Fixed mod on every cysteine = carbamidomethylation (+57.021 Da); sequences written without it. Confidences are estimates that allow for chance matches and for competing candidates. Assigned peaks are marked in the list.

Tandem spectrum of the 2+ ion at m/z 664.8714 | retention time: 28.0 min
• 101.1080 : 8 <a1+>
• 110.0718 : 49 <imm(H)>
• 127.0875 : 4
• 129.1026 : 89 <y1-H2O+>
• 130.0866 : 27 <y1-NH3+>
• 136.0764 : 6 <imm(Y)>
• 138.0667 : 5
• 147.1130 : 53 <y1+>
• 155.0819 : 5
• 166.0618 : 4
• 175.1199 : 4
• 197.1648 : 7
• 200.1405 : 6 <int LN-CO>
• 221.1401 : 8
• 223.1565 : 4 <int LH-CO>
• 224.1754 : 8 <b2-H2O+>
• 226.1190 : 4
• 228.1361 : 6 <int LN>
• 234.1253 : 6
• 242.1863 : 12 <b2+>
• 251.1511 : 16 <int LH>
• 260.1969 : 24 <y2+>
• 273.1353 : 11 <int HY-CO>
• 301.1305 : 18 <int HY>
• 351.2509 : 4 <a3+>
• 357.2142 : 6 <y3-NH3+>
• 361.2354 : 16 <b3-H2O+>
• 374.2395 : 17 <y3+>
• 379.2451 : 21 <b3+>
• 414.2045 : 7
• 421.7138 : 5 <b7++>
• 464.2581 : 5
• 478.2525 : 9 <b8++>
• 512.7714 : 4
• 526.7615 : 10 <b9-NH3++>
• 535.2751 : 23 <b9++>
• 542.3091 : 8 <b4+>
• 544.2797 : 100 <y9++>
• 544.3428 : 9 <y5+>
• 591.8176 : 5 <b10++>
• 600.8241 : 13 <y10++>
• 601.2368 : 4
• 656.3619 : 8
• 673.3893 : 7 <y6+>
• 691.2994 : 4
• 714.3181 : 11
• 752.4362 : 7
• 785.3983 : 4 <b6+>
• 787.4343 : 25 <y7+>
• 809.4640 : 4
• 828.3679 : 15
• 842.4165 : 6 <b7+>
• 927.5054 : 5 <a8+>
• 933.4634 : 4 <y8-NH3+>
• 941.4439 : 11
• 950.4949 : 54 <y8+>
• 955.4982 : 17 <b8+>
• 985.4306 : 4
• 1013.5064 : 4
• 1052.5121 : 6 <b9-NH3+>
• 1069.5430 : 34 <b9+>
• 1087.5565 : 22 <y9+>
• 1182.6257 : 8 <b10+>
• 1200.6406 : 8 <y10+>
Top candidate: KLHYNEGLNIK, 0.99
PTMs: none; Mass error: +2.6 ppm; Bonds covered: 10 of 10

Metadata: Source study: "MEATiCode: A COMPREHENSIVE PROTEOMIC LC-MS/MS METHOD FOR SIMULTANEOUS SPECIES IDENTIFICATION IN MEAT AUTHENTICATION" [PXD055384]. The digestion used trypsin. Peptides were fragmented with HCD and the spectra were recorded on Q Exactive.